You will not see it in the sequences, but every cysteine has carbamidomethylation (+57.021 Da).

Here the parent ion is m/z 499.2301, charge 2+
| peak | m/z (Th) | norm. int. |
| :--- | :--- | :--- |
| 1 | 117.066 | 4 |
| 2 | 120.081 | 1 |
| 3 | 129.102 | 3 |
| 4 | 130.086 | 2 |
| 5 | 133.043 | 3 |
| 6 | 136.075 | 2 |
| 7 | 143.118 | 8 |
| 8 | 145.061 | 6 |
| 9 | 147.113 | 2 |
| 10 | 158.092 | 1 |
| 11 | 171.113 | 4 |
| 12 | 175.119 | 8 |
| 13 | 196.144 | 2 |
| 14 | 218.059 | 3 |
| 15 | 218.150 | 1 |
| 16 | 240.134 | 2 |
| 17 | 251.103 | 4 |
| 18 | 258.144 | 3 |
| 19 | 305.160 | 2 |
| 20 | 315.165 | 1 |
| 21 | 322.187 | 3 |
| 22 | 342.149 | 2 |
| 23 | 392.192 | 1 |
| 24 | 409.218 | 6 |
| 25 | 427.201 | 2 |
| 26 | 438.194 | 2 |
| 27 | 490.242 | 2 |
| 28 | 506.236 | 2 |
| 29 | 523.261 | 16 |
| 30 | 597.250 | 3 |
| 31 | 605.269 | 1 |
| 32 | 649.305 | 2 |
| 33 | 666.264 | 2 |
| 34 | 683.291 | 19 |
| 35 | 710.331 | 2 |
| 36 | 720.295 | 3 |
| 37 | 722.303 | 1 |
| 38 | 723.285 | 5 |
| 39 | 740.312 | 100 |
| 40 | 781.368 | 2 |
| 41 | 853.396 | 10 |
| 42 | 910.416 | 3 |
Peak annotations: 175.119 = y1 +R, 322.187 = y2 +F, 409.218 = y3 +S, 523.261 = y4 +N, 683.291 = y5 +C, 342.149 = y5 2+, 740.312 = y6 +G, 853.396 = y7 +L, 427.201 = y7 2+, 910.416 = y8 +G, 145.061 = b2 +SG, 258.144 = b3 +L, 315.165 = b4 +G, 158.092 = y1-NH3, 305.160 = y2-NH3, 392.192 = y3-NH3, 506.236 = y4-NH3, 666.264 = y5-NH3, 722.303 = y6-H2O, 723.285 = y6-NH3, 240.134 = b3-H2O, 117.066 = a2, 143.118 = internal-GL-CO, 171.113 = internal-GL, 218.059 = internal-GC, 120.081 = imm F, 133.043 = imm C(cam)
Proposed peptides:
* SGLGCNSFR	99%
PTMs: only the fixed ones
Formula: C40H64N14O14S
Theoretical neutral mass: 996.4447 Da
Share of listed intensity explained: 87%
Backbone bonds with an ion: 8 of 8
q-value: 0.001
From protein: Natriuretic peptides A (NPPA, P01160)
Protein positions: 142-150
Order not shown by the fragments: none

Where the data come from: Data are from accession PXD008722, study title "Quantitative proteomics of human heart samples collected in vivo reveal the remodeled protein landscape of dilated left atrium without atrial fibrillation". Sample: Homo sapiens. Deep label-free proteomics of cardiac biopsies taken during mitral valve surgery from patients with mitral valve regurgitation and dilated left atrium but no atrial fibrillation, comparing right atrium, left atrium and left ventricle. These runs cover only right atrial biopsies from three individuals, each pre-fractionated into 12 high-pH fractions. Experimental condition: material: right atrium biopsy; clinical group: mitral valve regurgitation; fraction: 5. The protease used was trypsin. Acquisition details: instrument Q Exactive, fragmentation HCD.